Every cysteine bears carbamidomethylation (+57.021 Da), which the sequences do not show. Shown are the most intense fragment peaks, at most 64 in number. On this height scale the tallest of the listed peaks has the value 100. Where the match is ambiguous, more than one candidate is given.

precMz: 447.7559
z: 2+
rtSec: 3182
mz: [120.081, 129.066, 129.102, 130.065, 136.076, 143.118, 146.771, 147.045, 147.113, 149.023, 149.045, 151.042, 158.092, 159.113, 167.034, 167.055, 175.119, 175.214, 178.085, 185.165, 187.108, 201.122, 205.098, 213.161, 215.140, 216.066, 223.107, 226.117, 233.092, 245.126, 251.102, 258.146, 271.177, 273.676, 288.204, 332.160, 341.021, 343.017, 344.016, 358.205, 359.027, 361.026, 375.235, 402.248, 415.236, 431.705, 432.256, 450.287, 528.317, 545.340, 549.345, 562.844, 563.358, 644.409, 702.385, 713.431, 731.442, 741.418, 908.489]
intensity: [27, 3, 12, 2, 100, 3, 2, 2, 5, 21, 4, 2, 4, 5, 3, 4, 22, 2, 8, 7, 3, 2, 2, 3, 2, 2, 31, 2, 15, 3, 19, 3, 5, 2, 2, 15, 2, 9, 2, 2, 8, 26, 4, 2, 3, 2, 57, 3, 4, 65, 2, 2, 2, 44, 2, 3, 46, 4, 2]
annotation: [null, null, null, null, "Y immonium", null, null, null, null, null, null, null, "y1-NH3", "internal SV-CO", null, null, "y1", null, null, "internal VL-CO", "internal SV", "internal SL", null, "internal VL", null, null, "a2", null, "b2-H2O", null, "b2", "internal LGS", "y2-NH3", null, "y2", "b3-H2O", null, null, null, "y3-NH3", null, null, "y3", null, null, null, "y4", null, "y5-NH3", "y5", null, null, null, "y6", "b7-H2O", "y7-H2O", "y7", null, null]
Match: YSVLGSLR (0.99)
Molecular formula: C40H67N11O12 | Calculated mass: 893.4971 Da | Error: +0.2 ppm | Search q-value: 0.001 | Measured neutral mass: 893.497 Da

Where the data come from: Digestion was done with trypsin. Mass spectrometer: Q Exactive HF.